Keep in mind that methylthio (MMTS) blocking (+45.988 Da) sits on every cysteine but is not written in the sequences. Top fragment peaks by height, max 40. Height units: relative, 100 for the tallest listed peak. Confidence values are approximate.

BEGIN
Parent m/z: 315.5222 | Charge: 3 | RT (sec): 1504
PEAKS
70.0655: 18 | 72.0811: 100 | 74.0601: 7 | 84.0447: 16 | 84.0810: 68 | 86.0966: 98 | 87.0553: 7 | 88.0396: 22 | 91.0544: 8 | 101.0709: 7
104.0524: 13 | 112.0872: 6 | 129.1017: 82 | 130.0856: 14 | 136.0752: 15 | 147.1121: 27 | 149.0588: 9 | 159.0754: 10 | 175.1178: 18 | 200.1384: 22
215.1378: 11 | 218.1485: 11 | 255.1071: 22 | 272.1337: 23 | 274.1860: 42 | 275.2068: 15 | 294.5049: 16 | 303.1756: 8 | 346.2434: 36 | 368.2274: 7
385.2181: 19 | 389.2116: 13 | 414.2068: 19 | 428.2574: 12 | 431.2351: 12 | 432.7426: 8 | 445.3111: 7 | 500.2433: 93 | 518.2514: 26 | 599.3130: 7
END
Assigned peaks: {"y1 +K": 147.1121, "y1(2+)": 74.0601, "y2 +K": 275.2068, "y3 +A": 346.2434, "y4 +V": 445.3111, "b2 +DR": 272.1337, "b3 +L": 385.2181, "b4 +D": 500.2433, "b5 +V": 599.3130, "y1-H2O": 129.1017, "y1-NH3": 130.0856, "b2-NH3": 255.1071, "a1": 88.0396, "AK internal": 200.1384, "Imm-V": 72.0811, "Imm-K-NH3": 84.0810, "Imm-L/I": 86.0966, "Imm-R-NH3": 112.0872}
Proposed sequence: DRLDVAKK
Conf.: near certain
Lower-ranked matches: -
Chemical formula: C40H73N13O13
Calculated monoisotopic mass: 943.5451 Da
Precursor mass error: -0.3 ppm
Backbone bonds with an ion: 6 of 7

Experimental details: Sampled organism(s): Saccharomyces cerevisiae. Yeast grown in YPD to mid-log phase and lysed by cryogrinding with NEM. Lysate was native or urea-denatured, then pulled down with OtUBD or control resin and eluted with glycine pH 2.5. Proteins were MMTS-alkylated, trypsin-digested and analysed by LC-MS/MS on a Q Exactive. Experimental condition: material: whole cell lysate, affinity pulldown eluate; medium: YPD; time: mid-exponential phase. Enzymatic digestion was performed using trypsin. Note that the instrument was Q Exactive.